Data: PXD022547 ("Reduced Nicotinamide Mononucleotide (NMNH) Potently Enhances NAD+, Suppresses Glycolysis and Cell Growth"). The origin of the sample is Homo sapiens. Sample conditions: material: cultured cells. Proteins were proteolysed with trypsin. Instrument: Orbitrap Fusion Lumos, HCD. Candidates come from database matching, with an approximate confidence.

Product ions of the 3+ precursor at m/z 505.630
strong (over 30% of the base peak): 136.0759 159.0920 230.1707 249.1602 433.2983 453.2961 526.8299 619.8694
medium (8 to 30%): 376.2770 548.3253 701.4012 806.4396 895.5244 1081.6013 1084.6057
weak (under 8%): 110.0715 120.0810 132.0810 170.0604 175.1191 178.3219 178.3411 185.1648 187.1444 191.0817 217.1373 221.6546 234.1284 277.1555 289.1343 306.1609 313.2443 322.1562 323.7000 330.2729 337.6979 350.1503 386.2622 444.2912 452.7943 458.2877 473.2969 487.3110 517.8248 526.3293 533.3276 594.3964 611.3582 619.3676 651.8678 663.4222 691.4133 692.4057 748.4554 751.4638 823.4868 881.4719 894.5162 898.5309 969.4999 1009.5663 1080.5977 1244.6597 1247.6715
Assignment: IYWFK[TMT6plex]DGK[TMT6plex]
Probability correct: 0.99
Chemical formula: C69[13C]8H113N13[15N]2O16
Theoretical neutral mass: 1513.8699 Da
Matched intensity: 76%
Backbone bonds with an ion: 7 of 7
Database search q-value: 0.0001
Taxon: Homo sapiens
Observed mass: 1513.868 Da
Explained peaks:
120.0810 imm F
136.0759 imm Y
159.0920 imm W
230.1707 intact tag
249.1602 a2
277.1555 b2
322.1562 int. YW-28
350.1503 int. YW
376.2770 y1
433.2983 y2
444.2912 y4-18(2+)
453.2961 y4(2+)
473.2969 int. K[TMT6plex]D
517.8248 y5-18(2+)
526.8299 y5(2+)
548.3253 y3
611.3582 y6-17(2+)
619.8694 y6(2+)
691.4133 int. WFK[TMT6plex]
701.4012 y7(2+)
806.4396 int. WFK[TMT6plex]D